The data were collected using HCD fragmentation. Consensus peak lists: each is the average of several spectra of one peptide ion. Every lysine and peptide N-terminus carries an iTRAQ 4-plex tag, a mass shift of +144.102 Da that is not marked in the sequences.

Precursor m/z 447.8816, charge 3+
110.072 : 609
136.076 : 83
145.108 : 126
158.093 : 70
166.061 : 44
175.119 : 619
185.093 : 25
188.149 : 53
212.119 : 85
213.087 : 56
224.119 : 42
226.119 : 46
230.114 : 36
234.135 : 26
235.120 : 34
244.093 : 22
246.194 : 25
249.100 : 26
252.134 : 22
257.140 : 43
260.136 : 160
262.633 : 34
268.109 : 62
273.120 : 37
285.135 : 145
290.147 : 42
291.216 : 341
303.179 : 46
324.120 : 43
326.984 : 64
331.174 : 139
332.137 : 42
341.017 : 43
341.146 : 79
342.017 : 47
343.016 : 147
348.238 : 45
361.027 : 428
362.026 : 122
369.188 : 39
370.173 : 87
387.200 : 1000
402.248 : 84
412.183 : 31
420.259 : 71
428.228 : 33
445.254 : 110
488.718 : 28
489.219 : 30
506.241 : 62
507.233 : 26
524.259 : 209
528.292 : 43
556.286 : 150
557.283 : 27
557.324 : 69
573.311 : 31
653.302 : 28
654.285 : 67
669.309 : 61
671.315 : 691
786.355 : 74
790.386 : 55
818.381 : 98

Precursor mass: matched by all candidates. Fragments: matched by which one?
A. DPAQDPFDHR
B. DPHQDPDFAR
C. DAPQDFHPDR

Final answer: C, DAPQDFHPDR.

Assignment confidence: 99%
Peaks accounted for:
175.119,y1+ +R
290.147,y2+ +D
387.200,y3+ +P
524.259,y4+ +H
262.633,y4++
786.355,y6+ +DF
506.241,y8++ +PQ
260.136,b1+ +D
331.174,b2+ +A
428.228,b3+ +P
556.286,b4+ +Q
671.315,b5+ +D
818.381,b6+ +F
158.093,y1-NH3+
273.120,y2-NH3+
369.188,y3-H2O+
370.173,y3-NH3+
507.233,y4-NH3+
653.302,b5-H2O+
654.285,b5-NH3+
303.179,a2+
528.292,a4+
790.386,a6+
185.093,PD-CO internal
213.087,PD internal
226.119,PQ internal
235.120,HP internal
244.093,QD internal
257.140,FH-CO internal
285.135,FH internal
341.146,PQD internal
412.183,APQD internal
110.072,imm(H)
145.108,cleaved tag
557.283,b4+ isotope